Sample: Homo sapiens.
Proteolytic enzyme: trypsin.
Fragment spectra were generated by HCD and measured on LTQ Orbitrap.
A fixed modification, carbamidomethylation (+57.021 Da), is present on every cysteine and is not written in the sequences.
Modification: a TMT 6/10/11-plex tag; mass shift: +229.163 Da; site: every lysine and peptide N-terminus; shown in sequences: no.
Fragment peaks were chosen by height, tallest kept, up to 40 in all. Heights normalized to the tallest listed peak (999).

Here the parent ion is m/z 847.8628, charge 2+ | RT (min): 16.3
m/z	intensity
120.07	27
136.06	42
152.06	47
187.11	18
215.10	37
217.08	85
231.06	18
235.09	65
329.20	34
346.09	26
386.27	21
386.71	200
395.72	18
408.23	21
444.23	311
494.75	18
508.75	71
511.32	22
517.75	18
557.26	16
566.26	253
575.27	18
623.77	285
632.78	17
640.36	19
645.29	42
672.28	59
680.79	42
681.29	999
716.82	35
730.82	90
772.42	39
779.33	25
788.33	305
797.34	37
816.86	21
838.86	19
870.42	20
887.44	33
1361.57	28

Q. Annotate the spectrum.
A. 120.07 y1, 235.09 y2, 386.27 b1, 772.42 b5, 887.44 b6, 444.23 b6^2+, 508.75 b7^2+, 566.26 b8^2+, 623.77 b9^2+, 1361.57 b10, 681.29 b10^2+, 730.82 b11^2+, 788.33 b12^2+, 217.08 y2-H2O, 511.32 b3-NH3, 640.36 b4-NH3, 870.42 b6-NH3, 557.26 b8-H2O^2+, 672.28 b10-H2O^2+, 779.33 b12-H2O^2+, 838.86 precursor-H2O^2+, 187.11 internal-DV-CO, 215.10 internal-DV, 231.06 internal-DD, 346.09 internal-DDD

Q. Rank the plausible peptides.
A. RAAEDDEDDDVDT
Estimated probability: 0.99

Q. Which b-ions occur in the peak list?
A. b1, b5, b6, b7, b8, b9, b10, b11 and b12.

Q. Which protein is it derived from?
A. Prothymosin alpha (PTMA, P06454), residues 90 to 102.

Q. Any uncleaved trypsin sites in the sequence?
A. The enzyme failed to cut after R1, giving a count of 1.